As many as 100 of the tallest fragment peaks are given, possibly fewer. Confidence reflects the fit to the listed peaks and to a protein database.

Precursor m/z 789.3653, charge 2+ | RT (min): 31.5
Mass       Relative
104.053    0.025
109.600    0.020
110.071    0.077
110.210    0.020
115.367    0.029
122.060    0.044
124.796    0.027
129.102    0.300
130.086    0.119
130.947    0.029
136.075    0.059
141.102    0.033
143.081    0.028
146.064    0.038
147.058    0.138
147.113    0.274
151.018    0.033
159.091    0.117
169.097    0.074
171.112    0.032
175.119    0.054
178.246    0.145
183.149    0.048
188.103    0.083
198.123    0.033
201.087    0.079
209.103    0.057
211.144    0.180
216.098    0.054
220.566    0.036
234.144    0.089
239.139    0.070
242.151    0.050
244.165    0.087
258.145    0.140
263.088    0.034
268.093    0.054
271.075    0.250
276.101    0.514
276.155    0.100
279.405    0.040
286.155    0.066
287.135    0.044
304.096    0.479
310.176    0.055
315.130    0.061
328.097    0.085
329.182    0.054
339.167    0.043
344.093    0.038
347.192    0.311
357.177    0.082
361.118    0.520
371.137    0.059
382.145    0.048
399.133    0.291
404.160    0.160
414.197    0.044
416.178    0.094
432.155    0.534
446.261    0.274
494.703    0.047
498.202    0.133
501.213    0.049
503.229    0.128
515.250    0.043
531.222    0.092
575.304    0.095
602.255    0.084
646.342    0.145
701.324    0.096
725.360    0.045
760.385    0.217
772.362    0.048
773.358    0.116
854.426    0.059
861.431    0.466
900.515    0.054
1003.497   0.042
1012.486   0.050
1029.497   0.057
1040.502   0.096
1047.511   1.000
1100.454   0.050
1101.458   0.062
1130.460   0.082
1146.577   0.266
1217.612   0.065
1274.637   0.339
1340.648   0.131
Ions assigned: y1+ at 147.113, y2+ at 276.155, y3+ at 347.192, y4+ at 446.261, y5+ at 575.304, y6+ at 646.342, y7+ at 760.385, y8+ at 861.431, y9+ at 1047.511, y10+ at 1146.577, y11+ at 1217.612, y12+ at 1274.637, b2+ at 304.096, b3+ at 361.118, b4+ at 432.155, b5+ at 531.222, y1-H2O+ at 129.102, y1-NH3+ at 130.086, y2-H2O+ at 258.145, y3-H2O+ at 329.182, y9-H2O+ at 1029.497, y9-H2O++ at 515.250, a1+ at 147.058, a2+ at 276.101, a4+ at 404.160, a5+ at 503.229, internal-AV at 171.112, internal-TN-CO at 188.103, internal-AE at 201.087, internal-TN at 216.098, internal-VW at 286.155, internal-TNA at 287.135, internal-NAE at 315.130, internal-EGAV at 357.177, internal-NAEV at 414.197, internal-TNAE at 416.178, imm. M at 104.053, imm. W at 159.091
Top candidate: [Carbamyl]-MEGAVWTNAEVAEK, 85%
Share of listed intensity explained: 68%; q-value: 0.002; Observed mass: 1576.716 Da; Order not shown by the fragments: M1-E2

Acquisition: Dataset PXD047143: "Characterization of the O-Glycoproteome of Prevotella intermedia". The sample derives from Prevotella intermedia ATCC 25611 = DSM 20706. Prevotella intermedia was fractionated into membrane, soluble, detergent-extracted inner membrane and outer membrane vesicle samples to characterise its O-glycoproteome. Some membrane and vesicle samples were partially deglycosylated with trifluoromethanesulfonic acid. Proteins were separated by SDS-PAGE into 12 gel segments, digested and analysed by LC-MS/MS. Sample conditions: strain: ATCC 25611. The peptides come from proteins digested with trypsin. MS instrument: Orbitrap Fusion Lumos.